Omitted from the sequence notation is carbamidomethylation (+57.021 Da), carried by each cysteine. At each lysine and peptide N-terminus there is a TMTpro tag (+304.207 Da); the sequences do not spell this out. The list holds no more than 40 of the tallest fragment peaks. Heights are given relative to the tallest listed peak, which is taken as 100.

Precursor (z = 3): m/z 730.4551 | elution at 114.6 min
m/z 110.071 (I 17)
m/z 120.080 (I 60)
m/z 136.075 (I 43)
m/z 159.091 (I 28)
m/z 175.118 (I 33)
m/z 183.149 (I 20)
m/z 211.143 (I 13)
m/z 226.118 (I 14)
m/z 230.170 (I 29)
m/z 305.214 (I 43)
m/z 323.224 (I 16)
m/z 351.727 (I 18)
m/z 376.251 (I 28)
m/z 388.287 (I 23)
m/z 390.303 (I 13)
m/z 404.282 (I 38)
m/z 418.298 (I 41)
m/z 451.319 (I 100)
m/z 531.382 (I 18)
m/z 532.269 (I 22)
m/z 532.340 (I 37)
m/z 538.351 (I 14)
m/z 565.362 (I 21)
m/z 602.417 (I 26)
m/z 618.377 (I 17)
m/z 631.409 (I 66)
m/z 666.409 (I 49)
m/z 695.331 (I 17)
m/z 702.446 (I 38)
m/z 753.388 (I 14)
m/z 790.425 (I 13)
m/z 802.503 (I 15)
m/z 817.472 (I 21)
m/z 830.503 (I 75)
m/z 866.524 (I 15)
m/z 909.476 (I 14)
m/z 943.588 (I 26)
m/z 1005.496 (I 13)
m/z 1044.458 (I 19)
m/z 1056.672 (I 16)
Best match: VQVAQILGPLSITNK
Chance of being right: 99%
Modifications: only the fixed ones; Intensity explained: 49%; Residues whose order the peaks leave open: G8-L10, S11-I12
Fragment annotation:
451.319 → y1
830.503 → b5
631.409 → b3
666.409 → y3
305.214 → intact tag
702.446 → b4
404.282 → b1
532.340 → b2
943.588 → b6
565.362 → y2
183.149 → internal PL-28
1056.672 → b7
866.524 → y5
211.143 → internal PL

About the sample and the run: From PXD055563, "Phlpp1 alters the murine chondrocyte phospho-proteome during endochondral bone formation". Sample species: Mus musculus. Recorded for this sample: material: chondrocytes; extract: total protein (unenriched); fraction: 02. The protease used was trypsin. These spectra were measured on Orbitrap Fusion Lumos.